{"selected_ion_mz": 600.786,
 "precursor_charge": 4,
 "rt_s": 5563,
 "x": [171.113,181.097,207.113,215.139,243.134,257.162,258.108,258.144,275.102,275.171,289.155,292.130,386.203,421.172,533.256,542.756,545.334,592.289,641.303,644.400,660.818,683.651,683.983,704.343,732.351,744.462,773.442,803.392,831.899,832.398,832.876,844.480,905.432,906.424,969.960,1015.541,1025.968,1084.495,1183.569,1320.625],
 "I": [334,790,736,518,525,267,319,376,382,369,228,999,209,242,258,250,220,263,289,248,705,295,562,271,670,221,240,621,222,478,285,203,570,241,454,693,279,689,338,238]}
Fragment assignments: {"y2": 275.171, "y4": 533.256, "y6": 732.351, "y7": 803.392, "y10": 1084.495, "y10²⁺": 542.756, "y11": 1183.569, "y11²⁺": 592.289, "y12": 1320.625, "y12²⁺": 660.818, "y15²⁺": 831.899, "y16²⁺": 905.432, "y17²⁺": 969.960, "b2": 171.113, "y2-H2O": 257.162, "y2-NH3": 258.144, "y3-H2O": 386.203, "internal QE": 258.108, "internal YQ": 292.130, "internal YQE": 421.172}
Peptide candidates:
* VAYQEFDNIHVSGHAAQEEQK, probability 99%
Elemental formula: C104H154N30O36 | Explained intensity: 52% | Organism: Helicobacter pylori | Order taken from the database: V1-A2, Y3-Q4, D7-I9, S12-H14, A16-Q17, Q20-K21
Probable second peptide in the scan: AIGNAEVIDVAK/2 at m/z 600.33, with y6 644.400, y7 773.442, y8 844.480, y10 1015.541

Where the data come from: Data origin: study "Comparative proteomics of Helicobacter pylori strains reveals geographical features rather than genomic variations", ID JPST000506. Conditions of this sample: organism: Helicobacter pylori. Protease: trypsin.